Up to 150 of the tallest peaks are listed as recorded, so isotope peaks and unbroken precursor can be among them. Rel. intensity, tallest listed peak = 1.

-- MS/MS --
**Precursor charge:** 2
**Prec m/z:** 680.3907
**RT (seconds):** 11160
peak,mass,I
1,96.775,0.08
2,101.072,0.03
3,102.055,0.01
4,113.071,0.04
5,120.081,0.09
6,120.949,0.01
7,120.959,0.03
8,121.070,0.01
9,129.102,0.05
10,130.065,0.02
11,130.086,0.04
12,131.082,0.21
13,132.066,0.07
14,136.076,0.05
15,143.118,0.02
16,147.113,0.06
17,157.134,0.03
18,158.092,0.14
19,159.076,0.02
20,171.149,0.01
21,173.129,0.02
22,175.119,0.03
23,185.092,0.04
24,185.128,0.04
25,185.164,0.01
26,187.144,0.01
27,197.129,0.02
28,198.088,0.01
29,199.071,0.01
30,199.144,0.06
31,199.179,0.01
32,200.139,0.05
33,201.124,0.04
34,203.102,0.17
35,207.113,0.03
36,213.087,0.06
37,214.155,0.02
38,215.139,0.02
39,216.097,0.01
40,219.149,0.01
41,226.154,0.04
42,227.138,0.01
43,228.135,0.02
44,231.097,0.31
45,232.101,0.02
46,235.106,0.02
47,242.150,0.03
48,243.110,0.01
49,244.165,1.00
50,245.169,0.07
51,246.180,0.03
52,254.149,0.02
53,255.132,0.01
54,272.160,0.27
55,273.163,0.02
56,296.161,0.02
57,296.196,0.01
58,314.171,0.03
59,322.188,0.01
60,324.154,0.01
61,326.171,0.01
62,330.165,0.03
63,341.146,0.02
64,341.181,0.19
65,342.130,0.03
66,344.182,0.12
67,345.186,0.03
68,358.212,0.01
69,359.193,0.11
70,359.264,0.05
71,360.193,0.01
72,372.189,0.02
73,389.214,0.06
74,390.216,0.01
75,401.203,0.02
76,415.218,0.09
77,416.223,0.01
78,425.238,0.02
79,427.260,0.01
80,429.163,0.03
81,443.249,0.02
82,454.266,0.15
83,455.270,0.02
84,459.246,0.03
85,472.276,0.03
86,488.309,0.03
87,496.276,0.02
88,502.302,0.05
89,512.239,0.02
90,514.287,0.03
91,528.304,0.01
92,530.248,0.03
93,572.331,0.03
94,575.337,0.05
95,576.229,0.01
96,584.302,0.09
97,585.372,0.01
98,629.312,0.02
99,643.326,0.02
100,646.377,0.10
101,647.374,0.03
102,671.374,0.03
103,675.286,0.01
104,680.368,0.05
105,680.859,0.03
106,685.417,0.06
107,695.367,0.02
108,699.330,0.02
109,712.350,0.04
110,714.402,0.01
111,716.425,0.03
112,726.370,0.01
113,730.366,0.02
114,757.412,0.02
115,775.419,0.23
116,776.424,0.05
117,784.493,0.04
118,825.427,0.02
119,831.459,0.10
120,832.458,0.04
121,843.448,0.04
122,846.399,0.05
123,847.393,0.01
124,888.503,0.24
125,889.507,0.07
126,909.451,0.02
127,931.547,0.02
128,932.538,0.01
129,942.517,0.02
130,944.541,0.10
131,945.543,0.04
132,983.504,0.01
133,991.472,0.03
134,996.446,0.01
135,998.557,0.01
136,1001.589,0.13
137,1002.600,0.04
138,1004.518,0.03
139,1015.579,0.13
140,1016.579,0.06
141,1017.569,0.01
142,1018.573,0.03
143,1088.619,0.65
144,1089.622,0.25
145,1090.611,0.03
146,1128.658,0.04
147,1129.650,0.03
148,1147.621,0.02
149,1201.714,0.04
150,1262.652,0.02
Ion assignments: {"147.113": "y1", "246.180": "y2", "359.264": "y3", "488.309": "y4", "575.337": "y5", "646.377": "y6", "775.419": "y7", "888.503": "y8", "1001.589": "y9", "1088.619": "y10", "1201.714": "y11", "159.076": "b1", "272.160": "b2", "359.193": "b3", "472.276": "b4", "714.402": "b6", "129.102": "y1-H2O", "130.086": "y1-NH3", "757.412": "y7-H2O", "254.149": "b2-H2O", "341.181": "b3-H2O", "454.266": "b4-H2O", "983.504": "b9-H2O", "131.082": "a1", "244.165": "a2", "173.129": "int LS-CO", "201.124": "int LS", "296.161": "int LEA-H2O", "314.171": "int LEA", "330.165": "int SEL", "401.203": "int LEAS", "443.249": "int SLLE", "102.055": "imm E", "245.169": "a2 13C", "273.163": "b2 13C", "360.193": "b3 13C", "455.270": "b4-H2O 13C", "776.424": "y7 13C", "889.507": "y8 13C", "1002.600": "y9 13C", "1089.622": "y10 13C"}
Candidates: {"[Carbamidomethyl]-TLSLLEASELVK": "80%"}

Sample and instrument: Conditions of this sample: organism: Synechococcus; treatment: cyanophage infection. Peptides were produced with trypsin as the protease. MS/MS on Q Exactive, fragmentation by HCD.